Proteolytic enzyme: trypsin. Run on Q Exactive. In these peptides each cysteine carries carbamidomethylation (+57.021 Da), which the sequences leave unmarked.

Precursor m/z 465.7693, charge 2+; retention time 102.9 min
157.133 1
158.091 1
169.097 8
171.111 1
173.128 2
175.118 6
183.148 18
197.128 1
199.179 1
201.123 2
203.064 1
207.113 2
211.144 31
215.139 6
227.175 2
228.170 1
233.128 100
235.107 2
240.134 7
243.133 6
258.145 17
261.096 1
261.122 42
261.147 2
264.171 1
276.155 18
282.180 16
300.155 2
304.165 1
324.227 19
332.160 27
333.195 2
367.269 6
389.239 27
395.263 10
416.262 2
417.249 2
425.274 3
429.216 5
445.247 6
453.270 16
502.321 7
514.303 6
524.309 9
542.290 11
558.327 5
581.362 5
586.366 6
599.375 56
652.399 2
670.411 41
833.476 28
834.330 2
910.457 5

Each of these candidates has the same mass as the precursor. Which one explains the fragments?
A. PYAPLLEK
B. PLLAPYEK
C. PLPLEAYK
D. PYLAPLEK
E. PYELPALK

The peptide is PYAPLLEK (A). Matched fragment ions of the b and y series: 10 for A, 6 for B, 3 for C, 8 for D and 4 for E.

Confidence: almost certain, 99%
Labelled peaks:
AP internal	169.097
PL-CO internal	183.148
LL-CO internal	199.179
YA-CO internal	207.113
PL internal	211.144
LE-CO internal	215.139
LL internal	227.175
a2	233.128
YA internal	235.107
LE internal	243.133
y2-H2O	258.145
b2	261.122
y2	276.155
APL internal	282.180
a3	304.165
PLL internal	324.227
b3	332.160
y3	389.239
APLL internal	395.263
b4	429.216
YAPL internal	445.247
PLLE internal	453.270
y4	502.321
a5	514.303
b5	542.290
y5-H2O	581.362
y5	599.375
y6-H2O	652.399
y6	670.411
y7	833.476